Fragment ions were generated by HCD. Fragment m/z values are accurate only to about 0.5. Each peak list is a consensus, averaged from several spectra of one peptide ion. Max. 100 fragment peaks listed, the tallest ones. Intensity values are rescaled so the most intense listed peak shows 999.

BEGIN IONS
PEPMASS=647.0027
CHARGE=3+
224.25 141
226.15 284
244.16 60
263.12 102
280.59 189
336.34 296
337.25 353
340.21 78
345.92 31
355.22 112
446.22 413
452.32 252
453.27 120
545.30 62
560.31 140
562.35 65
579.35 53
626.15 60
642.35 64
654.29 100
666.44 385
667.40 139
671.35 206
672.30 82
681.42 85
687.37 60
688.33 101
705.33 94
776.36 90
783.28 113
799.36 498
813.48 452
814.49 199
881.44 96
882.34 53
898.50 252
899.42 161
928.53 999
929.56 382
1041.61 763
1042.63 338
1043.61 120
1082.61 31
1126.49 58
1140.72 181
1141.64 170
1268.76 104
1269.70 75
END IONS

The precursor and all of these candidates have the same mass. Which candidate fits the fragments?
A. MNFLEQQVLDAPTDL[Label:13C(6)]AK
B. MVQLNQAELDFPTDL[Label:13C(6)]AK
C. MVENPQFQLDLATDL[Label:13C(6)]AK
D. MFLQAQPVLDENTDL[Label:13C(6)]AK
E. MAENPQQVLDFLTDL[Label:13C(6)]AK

E fits best.

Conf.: 99%
Identified fragments:
ion	m/z
y3+	337.25
y4+	452.32
y6+	666.44
y7+	813.48
y8+	928.53
y9+	1041.61
y10+	1140.72
y11+	1268.76
b4+	446.22
b6+	671.35
b6++	336.34
b7+	799.36
b8+	898.50
b10+	1126.49
b6-NH3+	654.29
b8-NH3+	881.44
y6+ isotope	667.40
b6+ isotope	672.30
y7+ isotope	814.49
b8-NH3+ isotope	882.34
b8+ isotope	899.42
y8+ isotope	929.56
y9+ isotope	1042.63
y11+ isotope	1269.70